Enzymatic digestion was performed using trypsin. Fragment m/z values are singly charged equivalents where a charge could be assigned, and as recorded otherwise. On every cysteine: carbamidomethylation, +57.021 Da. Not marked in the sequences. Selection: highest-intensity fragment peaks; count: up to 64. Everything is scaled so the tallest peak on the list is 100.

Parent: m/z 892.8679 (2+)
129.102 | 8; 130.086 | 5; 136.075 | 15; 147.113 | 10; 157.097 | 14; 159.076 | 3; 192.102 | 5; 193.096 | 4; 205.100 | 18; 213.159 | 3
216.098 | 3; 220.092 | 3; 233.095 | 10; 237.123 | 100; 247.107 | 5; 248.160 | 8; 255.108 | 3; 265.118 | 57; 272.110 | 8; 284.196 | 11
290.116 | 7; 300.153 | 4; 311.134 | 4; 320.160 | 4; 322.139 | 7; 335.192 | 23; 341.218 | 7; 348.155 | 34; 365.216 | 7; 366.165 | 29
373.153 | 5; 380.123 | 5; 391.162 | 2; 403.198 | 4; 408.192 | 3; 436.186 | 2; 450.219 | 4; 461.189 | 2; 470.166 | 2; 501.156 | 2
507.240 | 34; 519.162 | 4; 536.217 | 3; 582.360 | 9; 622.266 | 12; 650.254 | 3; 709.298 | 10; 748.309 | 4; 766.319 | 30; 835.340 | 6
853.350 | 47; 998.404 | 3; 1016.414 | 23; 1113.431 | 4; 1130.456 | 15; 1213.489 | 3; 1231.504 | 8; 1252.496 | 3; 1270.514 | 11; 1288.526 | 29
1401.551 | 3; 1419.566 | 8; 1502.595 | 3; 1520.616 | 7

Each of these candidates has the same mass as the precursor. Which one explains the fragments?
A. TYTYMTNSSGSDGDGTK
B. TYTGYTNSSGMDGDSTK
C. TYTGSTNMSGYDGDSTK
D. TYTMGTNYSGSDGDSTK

D, namely TYTMGTNYSGSDGDSTK. b and y ions that find a matching peak: 6 for A, 10 for B, 10 for C and 17 for D.

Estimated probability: 99%
Annotated peaks:
m/z 237.123: a2
m/z 265.118: b2
m/z 853.350: y9
m/z 507.240: y5
m/z 348.155: b3-H2O
m/z 766.319: y8
m/z 366.165: b3
m/z 1288.526: y13
m/z 1016.414: y10
m/z 335.192: y3
m/z 205.100: internal TM-CO
m/z 1130.456: y11
m/z 136.075: imm(Y)
m/z 622.266: y6
m/z 1270.514: y13-H2O
m/z 233.095: internal TM
m/z 709.298: y7
m/z 147.113: y1
m/z 129.102: y1-H2O
m/z 1419.566: y14
m/z 1231.504: y12
m/z 248.160: y2
m/z 290.116: internal TMG
m/z 1520.616: y15
m/z 835.340: y9-H2O
m/z 130.086: y1-NH3
m/z 247.107: b2-H2O
m/z 1113.431: y11-NH3
m/z 748.309: y8-H2O
m/z 450.219: y4
m/z 998.404: y10-H2O
m/z 216.098: internal TN
m/z 1401.551: y14-H2O
m/z 1502.595: y15-H2O
m/z 159.076: internal GT
m/z 1213.489: y12-H2O
m/z 536.217: b5-H2O
m/z 391.162: internal TMGT